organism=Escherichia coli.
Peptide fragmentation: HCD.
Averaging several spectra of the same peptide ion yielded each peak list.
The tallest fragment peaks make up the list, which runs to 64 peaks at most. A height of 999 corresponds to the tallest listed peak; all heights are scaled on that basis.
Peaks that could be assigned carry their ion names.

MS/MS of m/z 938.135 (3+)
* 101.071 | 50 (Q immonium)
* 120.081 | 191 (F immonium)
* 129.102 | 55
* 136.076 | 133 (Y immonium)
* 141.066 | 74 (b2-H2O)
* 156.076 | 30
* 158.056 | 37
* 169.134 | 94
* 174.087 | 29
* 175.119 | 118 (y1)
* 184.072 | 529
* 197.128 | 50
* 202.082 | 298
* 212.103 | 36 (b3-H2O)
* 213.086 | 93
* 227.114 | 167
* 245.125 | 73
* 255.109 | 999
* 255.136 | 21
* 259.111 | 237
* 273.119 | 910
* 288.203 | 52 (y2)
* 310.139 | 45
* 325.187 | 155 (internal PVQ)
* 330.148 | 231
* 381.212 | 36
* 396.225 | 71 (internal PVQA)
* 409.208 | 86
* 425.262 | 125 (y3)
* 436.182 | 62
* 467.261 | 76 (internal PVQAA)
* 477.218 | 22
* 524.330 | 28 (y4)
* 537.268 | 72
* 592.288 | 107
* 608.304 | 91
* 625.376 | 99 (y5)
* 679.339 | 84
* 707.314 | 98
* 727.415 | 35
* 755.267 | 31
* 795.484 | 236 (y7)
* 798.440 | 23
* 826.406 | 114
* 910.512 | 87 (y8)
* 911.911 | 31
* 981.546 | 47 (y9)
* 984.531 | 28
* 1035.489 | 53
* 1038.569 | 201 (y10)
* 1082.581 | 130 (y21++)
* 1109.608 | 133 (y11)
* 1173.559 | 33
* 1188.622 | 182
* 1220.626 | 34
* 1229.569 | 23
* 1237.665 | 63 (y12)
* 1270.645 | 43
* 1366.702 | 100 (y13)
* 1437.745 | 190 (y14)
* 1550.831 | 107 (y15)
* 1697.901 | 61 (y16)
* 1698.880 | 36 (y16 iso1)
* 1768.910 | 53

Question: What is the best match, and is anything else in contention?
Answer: GTAYPD(+43.99)PVQAAFIAEQAGADGITVHLR
How sure: confident, 99%
Next best: n/a

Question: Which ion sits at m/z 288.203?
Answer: The ion observed at m/z 288.203 is y2. It represents the last 2 residues (LR), charge 1+.

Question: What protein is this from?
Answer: Pyridoxine 5'-phosphate synthase (pdxJ, P0A794), residues 21 to 47.

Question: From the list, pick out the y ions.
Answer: y1, y2, y3, y4, y5, y7, y8, y9, y10, y11, y12, y13, y14, y15, y16 and y21.